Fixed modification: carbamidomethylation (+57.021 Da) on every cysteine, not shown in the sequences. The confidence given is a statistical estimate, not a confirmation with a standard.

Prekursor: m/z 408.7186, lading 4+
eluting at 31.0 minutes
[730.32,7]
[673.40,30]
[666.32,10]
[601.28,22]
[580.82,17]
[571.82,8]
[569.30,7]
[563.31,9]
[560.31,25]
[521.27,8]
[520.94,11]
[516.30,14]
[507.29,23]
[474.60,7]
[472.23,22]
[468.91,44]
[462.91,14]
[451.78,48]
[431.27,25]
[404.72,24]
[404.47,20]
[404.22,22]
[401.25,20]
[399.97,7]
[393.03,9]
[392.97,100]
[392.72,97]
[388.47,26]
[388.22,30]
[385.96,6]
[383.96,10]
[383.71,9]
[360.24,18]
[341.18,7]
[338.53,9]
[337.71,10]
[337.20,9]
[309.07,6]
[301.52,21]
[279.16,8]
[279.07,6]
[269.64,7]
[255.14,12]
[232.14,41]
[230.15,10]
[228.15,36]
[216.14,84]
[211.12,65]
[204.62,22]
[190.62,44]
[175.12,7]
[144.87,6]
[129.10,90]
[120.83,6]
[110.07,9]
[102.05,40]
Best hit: ARPM[+15.9949]EETKLEAKGR [99%]
Mods: oxidation on M4 | Molecular formula: C67H118N22O23S | Monoisotopic mass: 1630.8461 Da | Bond coverage: 12 of 13 | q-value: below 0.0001 | Observed mass: 1630.845 Da
Peak identities: E immonium at 102.05, y1 at 175.12, b2-17 at 211.12, y4(2+) at 216.14, b2 at 228.15, int TK at 230.15, y2 at 232.14, y8(3+) at 301.52, y6(2+) at 337.20, y3 at 360.24, precursor-64(4+) at 392.72, precursor-64(4+) isotope at 392.97, y7(2+) at 401.25, precursor-18(4+) at 404.22, precursor-17(4+) at 404.47, precursor-17(4+) isotope at 404.72, y4 at 431.27, y8(2+) at 451.78, y12(3+) at 468.91, b4 at 472.23, y9-18(2+) at 507.29, y9(2+) at 516.30, y13(3+) at 520.94, y5 at 560.31, y10-18(2+) at 571.82, y10(2+) at 580.82, b5 at 601.28, b6-64 at 666.32, y6 at 673.40, b6 at 730.32

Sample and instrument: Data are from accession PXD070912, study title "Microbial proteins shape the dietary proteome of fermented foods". Experimental condition: material: tempeh; extract: SDS lysate, S-Trap tryptic peptides. The digestion used trypsin. Instrument: Orbitrap Exploris 480; fragmentation: HCD.